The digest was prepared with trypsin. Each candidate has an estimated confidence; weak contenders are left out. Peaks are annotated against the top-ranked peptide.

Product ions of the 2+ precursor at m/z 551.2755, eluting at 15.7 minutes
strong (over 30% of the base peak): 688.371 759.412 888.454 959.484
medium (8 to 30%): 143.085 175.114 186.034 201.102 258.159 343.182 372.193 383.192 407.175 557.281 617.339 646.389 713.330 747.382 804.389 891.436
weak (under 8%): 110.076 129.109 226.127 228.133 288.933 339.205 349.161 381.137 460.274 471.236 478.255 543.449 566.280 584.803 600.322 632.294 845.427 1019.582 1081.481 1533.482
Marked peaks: 175.114 = y1 | 617.339 = y5 | 688.371 = y6 | 759.412 = y7 | 888.454 = y8 | 959.484 = y9 | 143.085 = b2 | 713.330 = b8 | 372.193 = y3-17 | 600.322 = y5-17 | 471.236 = y9-18(2+) | 566.280 = b7-18
Call: AAAEAAVEE(me)AR - 55%; or AAAEAAVE(me)EAR - 30%